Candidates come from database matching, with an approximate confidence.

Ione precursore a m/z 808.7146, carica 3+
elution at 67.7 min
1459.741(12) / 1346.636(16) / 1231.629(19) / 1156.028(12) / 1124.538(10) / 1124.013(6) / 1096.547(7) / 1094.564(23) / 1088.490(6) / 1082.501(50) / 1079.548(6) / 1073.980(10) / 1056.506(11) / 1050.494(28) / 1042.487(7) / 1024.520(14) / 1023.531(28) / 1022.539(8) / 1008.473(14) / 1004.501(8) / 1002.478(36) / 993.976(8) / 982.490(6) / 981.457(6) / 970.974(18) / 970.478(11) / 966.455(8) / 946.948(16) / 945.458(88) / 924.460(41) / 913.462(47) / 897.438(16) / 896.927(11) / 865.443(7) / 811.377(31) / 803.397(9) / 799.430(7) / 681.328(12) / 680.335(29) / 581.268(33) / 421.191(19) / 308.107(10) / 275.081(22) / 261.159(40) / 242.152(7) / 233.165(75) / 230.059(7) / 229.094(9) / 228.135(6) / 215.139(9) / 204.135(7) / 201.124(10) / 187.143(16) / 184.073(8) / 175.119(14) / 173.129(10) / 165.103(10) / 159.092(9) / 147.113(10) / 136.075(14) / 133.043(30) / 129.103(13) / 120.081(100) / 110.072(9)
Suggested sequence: IFC[+57.0215]NPWM[+15.9949]IDHAVLMVGYGER, secure, 99%
Elemental formula: C109H162N28O29S3
Precursor mass error: -0.2 ppm
Matched intensity: 74%
Cleavages seen: 15 of 19
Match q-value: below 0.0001
Neutral mass: 2423.122 Da
Order not shown by the fragments: W6-M7, G16-E19
Assignments: 110.07 is imm. H, 120.08 is imm. F, 133.04 is imm. C(cam), 136.08 is imm. Y, 159.09 is imm. W, 175.12 is y1, 233.17 is a2, 261.16 is b2, 275.08 is internal C[+57.0215]N, 308.11 is internal FC[+57.0215], 421.19 is b3, 581.27 is y5, 680.34 is y6, 811.38 is y7, 896.93 is y15++, 913.46 is y16-CH4SO++, 924.46 is y8, 945.46 is y16++, 970.48 is y17-CH4SO++, 970.97 is y17-CH4SO++ isotope, 993.98 is y17-NH3++, 1002.48 is y17++, 1023.53 is y9, 1050.49 is y18-CH4SO++, 1073.98 is y18-NH3++, 1082.50 is y18++, 1094.56 is y10, 1156.03 is y19++, 1231.63 is y11, 1346.64 is y12, 1459.74 is y13

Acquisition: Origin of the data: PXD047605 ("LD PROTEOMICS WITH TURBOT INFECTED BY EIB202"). The sample originates from Scophthalmus maximus. Sample details: material: liver lipid droplets; time: 48 hours post-injection; treatment: PBS injection (control). The peptides result from digestion with trypsin. The spectra come from Q Exactive HF, and fragmentation was by HCD.